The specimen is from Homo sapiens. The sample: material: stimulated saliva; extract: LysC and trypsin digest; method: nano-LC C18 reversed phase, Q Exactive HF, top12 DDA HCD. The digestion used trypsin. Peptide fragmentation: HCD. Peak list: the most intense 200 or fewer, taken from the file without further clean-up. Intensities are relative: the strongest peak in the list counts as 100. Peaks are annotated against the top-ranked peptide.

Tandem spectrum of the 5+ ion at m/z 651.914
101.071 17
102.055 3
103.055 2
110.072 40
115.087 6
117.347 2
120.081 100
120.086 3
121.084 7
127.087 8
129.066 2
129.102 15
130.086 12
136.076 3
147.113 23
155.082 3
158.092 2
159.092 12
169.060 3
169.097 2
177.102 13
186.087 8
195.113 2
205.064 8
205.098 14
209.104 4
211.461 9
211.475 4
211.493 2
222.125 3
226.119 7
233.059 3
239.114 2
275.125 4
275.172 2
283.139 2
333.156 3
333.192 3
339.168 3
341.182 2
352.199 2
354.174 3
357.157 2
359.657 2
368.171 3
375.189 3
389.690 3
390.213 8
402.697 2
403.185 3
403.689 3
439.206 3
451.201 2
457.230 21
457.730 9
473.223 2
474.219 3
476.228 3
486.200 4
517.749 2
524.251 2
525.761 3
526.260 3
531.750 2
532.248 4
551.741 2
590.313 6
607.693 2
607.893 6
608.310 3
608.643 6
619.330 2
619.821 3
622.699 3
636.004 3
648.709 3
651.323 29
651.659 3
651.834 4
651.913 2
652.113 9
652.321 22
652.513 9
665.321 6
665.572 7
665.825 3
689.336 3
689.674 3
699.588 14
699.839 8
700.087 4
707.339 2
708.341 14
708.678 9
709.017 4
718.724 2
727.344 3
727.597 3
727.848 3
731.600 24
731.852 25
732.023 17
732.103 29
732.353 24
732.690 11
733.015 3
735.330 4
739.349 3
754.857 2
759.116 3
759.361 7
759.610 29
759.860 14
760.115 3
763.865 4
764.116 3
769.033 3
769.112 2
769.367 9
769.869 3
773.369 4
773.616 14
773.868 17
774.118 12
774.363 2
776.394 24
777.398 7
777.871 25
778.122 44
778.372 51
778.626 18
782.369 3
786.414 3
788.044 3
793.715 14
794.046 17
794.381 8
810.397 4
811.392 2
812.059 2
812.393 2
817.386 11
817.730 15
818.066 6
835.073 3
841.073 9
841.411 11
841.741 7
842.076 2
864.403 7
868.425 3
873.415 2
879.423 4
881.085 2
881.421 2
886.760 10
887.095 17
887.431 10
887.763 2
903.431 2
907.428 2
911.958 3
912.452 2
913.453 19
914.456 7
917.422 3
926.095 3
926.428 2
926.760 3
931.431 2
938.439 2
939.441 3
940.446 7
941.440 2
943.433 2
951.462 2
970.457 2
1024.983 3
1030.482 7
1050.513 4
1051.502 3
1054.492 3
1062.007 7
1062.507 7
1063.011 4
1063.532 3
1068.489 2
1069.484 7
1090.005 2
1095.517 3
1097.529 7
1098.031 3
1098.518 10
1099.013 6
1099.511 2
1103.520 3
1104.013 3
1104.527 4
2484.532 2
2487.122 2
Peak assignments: y1 +K (147.11) | y2 +W (333.19) | y3 +G (390.21) | y7 (776.39) | y8 +H (913.45) | y8^2 (457.23) | y9 +H (1050.51) | y9^2 (525.76) | y17^2 (911.96) | y17^3 (608.31) | y19^3 +NE (689.34) | y20^2 +G (1062.01) | y20^3 (708.34) | y21^2 +A (1097.53) | y21^3 (732.02) | y23^3 +GQ (793.72) | y25^3 +AA (841.07) | y26^3 +H (886.76) | b2 +FG (205.10) | b3 +Q (333.16) | b7 (735.33) | b7^2 (368.17) | b8^2 +A (403.69) | b9^2 +A (439.21) | b11^2 +GQ (531.75) | b23^2 (1103.52) | y1-H2O (129.10) | y1-NH3 (130.09) | y7-NH3 (759.36) | y19-NH3^2 (1024.98) | b7-NH3^2 (359.66) | a2 (177.10) | a7 (707.34) | parent^5 (651.91) | int(GA) (129.07) | int(GQ-CO) (158.09) | int(GQ) (186.09) | int(AH) (209.10) | int(HH) (275.13) | int(GAHH) (403.19) | Imm-Q (101.07) | Imm-E (102.06) | Imm-H (110.07) | Imm-F (120.08) | Imm-W (159.09) | Imm-F iso1 (121.08) | y8^2 iso1 (457.73) | y9^2 iso1 (526.26) | y19^3 iso1 (689.67) | y20^3 iso1 (708.68) | y20^3 iso2 (709.02) | y21^3 iso1 (732.35) | y21^3 iso2 (732.69) | y7 iso1 (777.40) | y23^3 iso1 (794.05) | y23^3 iso2 (794.38) | y25^3 iso1 (841.41) | y25^3 iso2 (841.74) | y25^3 iso3 (842.08) | y26^3 iso1 (887.10) | y26^3 iso2 (887.43) | y26^3 iso3 (887.76) | y17^2 iso1 (912.45) | y8 iso1 (914.46) | y20^2 iso1 (1062.51) | y20^2 iso2 (1063.01) | y21^2 iso1 (1098.03) | b23^2 iso1 (1104.01)
Potential peptides:
1) FGQGAHHAAGQAGNEAGRFGQGVHHGLSEGWK, fairly high, 90%
PTMs: none
Formula: C141H203N49O42
Monoisotopic mass: 3254.5255 Da
Matched intensity: 45%
From protein: Suprabasin (SBSN, Q6UWP8)
Protein's organism: Homo sapiens
Observed mass: 3254.534 Da